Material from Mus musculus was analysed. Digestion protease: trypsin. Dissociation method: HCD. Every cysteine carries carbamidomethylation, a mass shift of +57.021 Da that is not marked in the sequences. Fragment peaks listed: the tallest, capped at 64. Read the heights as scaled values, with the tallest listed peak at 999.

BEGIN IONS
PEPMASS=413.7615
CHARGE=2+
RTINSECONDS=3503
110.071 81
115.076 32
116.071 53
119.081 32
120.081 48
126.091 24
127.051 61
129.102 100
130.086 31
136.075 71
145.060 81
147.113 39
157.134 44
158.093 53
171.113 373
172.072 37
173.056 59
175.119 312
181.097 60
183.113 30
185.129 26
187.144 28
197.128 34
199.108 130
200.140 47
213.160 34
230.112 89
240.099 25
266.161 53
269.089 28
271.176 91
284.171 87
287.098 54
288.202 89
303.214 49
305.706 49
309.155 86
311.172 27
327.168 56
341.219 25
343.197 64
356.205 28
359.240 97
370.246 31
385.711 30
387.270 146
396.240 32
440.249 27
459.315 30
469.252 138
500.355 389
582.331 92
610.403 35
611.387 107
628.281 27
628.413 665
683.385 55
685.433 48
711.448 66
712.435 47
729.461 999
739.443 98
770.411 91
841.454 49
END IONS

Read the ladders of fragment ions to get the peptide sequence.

Neutral mass 825.508 Da (precursor m/z 413.7615, 2+).

y series | from C-terminus | start H2O + H+ (19.018):
y1 175.119: +156.101 = R
y2 288.202: +113.083 = L/I
y3 387.270: +99.068 = V
y4 500.355: +113.085 = L/I
y5 628.413: +128.058 = Q
y6 729.461: +101.048 = T
MH+ exceeds the last y ion by 97.05, corresponding to P

b ladder from the N-terminus, baseline proton = 1.007:
b2 199.108: +198.101 = a gap, perhaps P + T
b3 327.168: +128.060 = Q
b4 440.249: +113.081 = L/I
From the end of the b ladder to the whole peptide (MH+, less water): 368.26 = residues left unassigned

Peptide: PTQLVLR | calculated mass: 825.507 Da. The ladders do not distinguish L from I.

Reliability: 99%
Fragment annotation: 175.119 [y1]; 288.202 [y2]; 387.270 [y3]; 500.355 [y4]; 628.413 [y5]; 729.461 [y6]; 199.108 [b2]; 327.168 [b3]; 440.249 [b4]; 158.093 [y1-NH3]; 271.176 [y2-NH3]; 370.246 [y3-NH3]; 611.387 [y5-NH3]; 711.448 [y6-H2O]; 712.435 [y6-NH3]; 181.097 [b2-H2O]; 309.155 [b3-H2O]; 171.113 [a2]; 213.160 [LV internal]; 230.112 [TQ internal]; 341.219 [QLV internal]; 343.197 [TQL internal]